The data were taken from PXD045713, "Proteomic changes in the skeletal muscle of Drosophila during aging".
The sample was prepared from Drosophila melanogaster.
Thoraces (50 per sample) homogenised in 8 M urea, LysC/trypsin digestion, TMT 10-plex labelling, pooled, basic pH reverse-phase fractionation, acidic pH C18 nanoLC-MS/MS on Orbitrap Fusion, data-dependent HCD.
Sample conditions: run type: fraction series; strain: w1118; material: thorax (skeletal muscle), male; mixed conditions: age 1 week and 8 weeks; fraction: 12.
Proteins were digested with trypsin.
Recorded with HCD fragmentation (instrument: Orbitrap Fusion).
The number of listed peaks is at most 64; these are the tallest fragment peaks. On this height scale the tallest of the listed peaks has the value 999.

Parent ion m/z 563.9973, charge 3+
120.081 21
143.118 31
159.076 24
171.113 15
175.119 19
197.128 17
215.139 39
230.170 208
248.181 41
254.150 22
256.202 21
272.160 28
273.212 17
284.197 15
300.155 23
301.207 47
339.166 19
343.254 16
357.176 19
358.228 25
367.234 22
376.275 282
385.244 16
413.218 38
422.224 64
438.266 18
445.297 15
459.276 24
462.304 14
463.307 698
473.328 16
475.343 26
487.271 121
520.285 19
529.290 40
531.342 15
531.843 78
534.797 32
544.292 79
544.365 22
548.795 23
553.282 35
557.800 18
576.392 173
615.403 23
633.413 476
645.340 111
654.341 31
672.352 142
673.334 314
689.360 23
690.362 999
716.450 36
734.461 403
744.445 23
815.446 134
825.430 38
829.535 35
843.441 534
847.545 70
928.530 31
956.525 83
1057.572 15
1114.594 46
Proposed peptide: (ac)-AGEGEK(tmt)LTGLSK(tmt) - 99%
Mods: acetylation on the N-terminus, a TMT 6/10/11-plex tag on K6 and a TMT 6/10/11-plex tag on K12
Calculated monoisotopic mass: 1688.9714 Da
Precursor mass error: -0.8 ppm
Matched intensity: 60%
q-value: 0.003
Protein: Neb-cGP, isoform A (Neb-cGP, Q9W2U8)
Neutral mass: 1688.970 Da
Order taken from the database: A1-K6
Assignments:
376.275 → y1
463.307 → y2
576.392 → y3
633.413 → y4
734.461 → y5
847.545 → y6
843.441 → b6
422.224 → b6²⁺
956.525 → b7
1057.572 → b8
529.290 → b8²⁺
1114.594 → b9
557.800 → b9²⁺
445.297 → y2-H2O
615.403 → y4-H2O
716.450 → y5-H2O
829.535 → y6-H2O
825.430 → b6-H2O
413.218 → b6-H2O²⁺
520.285 → b8-H2O²⁺
548.795 → b9-H2O²⁺
815.446 → a6
928.530 → a7
143.118 → int. GL-CO
159.076 → int. TG
171.113 → int. GL
197.128 → int. LT-H2O
215.139 → int. LT
254.150 → int. LTG-H2O
272.160 → int. LTG
385.244 → int. LTGL
230.170 → cleaved tag